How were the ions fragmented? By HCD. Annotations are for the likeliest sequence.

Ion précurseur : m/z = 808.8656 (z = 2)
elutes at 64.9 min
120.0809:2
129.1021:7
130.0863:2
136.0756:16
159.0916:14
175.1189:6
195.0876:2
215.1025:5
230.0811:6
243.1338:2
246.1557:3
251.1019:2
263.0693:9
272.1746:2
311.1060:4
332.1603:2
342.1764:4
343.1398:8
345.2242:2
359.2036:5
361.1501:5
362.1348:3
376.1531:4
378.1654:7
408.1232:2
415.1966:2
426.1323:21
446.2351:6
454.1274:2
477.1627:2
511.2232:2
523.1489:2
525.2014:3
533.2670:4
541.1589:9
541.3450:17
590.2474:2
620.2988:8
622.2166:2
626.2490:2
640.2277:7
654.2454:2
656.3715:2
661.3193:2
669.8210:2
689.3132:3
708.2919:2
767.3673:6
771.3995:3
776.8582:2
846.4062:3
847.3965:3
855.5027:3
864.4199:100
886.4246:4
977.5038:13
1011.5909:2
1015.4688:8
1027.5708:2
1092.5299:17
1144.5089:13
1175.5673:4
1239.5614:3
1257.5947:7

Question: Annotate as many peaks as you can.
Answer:
120.0809: F immonium
136.0756: Y immonium
175.1189: y_1
215.1025: b_2
263.0693: internal-M[Oxidation]D
311.1060: internal-YM[Oxidation]
332.1603: internal-PFS
342.1764: y_3-NH3
359.2036: y_3
376.1531: internal-M[Oxidation]DL
378.1654: b_3
426.1323: internal-DYM[Oxidation]
446.2351: y_4
525.2014: b_4
533.2670: y_5
541.1589: internal-DYM[Oxidation]D
620.2988: y_6
622.2166: b_5-H2O
640.2277: b_5
689.3132: b_6-CH4SO
767.3673: y_7
846.4062: y_8-H2O
847.3965: y_8-NH3
864.4199: y_8
977.5038: y_9
1092.5299: y_10
1175.5673: y_11-CH4SO
1239.5614: y_11

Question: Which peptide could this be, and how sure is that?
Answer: VDYM[Oxidation]DLPFSSSPSR
Assignment confidence: very strong